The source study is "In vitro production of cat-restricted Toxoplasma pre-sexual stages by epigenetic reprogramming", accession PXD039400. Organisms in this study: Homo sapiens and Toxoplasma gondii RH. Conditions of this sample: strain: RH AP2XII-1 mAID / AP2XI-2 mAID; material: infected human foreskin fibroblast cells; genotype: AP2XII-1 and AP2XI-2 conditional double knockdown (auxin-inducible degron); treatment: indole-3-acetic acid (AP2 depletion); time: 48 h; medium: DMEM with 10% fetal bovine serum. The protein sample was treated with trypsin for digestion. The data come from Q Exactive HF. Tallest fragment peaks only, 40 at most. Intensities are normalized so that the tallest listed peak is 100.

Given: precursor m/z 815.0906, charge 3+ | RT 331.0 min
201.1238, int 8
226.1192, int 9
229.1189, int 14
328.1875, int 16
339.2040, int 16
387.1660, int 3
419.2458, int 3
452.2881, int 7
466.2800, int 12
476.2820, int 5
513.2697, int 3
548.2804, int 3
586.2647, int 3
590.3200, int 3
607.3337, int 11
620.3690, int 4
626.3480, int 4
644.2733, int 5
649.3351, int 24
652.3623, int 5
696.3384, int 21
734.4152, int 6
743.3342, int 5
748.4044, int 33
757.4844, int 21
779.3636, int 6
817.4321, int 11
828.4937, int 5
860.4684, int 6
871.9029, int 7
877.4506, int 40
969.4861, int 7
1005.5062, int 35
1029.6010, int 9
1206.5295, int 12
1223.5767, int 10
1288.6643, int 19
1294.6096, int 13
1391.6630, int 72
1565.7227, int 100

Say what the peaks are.
ion	m/z
y3 +MLR	419.2458
y4 +E	548.2804
y5 +T	649.3351
y6 +V	748.4044
y7 +E	877.4506
y8 +Q	1005.5062
y9 +W[Dioxidation]	1223.5767
y10 +A	1294.6096
y11 +P	1391.6630
y11^2	696.3384
y13 +SS	1565.7227
b2 +DL	229.1189
b3 +V	328.1875
b6 +VPQ	652.3623
a2	201.1238
int(PQ)	226.1192
int(PQL)	339.2040
int(PAW[Dioxidation])	387.1660
int(PQLI)	452.2881
int(PQLISS)	626.3480
int(PAW[Dioxidation]QE)	644.2733
int(PAW[Dioxidation]QEV)	743.3342

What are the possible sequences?
DLVVPQLISSPAW[Dioxidation]QEVTEMLR (confidence 90%)

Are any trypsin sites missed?
It has none.

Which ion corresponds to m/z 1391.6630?
The ion at m/z 1391.6630 is y11, corresponding to the last 11 residues (PAWQEVTEMLR), charge 1+.

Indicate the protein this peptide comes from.
Serine-threonine phosophatase 2C (BN1205_023920, A0A0F7UXX2, Toxoplasma gondii), residues 80 to 100.